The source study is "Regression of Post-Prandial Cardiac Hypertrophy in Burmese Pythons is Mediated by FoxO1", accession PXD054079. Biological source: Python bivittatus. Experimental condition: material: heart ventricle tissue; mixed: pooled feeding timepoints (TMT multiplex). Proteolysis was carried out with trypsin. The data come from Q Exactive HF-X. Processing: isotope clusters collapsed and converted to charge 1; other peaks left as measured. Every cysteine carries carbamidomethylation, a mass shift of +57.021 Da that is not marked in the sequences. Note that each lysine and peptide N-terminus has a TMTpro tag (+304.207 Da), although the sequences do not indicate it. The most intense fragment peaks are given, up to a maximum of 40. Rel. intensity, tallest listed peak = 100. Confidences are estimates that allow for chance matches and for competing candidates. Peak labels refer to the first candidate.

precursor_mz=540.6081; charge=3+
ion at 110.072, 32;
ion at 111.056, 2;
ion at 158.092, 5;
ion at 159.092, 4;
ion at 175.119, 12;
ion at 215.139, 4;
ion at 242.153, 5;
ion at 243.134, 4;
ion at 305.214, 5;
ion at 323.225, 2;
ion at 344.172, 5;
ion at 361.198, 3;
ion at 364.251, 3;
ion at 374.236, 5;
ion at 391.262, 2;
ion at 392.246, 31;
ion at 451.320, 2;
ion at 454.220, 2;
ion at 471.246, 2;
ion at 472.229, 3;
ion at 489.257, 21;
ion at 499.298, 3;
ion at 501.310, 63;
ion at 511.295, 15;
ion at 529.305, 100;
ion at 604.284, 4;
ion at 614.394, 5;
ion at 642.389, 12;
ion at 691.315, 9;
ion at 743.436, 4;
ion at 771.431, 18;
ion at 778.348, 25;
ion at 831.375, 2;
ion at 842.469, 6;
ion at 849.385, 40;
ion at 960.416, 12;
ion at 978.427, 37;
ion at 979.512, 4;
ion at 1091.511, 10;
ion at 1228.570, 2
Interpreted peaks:
ion	m/z
y1	175.119
y2	361.198
y3	489.257
y4	604.284
y5	691.315
y6	778.348
y7	849.385
y8	978.427
y9	1091.511
y10	1228.570
b1	392.246
b2	529.305
b3	642.389
b4	771.431
b5	842.469
y1-17	158.092
y2-17	344.172
y3-18	471.246
y3-17	472.229
y7-18	831.375
y8-18	960.416
b2-18	511.295
a1	364.251
a2	501.310
a3	614.394
a4	743.436
int(LE-28)	215.139
int(LE)	243.134
immonium H	110.072
immonium W	159.092
whole tag	305.214
Proposed peptides:
#1 SHLEASSDQWR [99%]
Mods: only the fixed ones
Precursor error: +0.0 ppm
Intensity explained: 95%
Observed mass: 1618.802 Da
Order taken from the database: none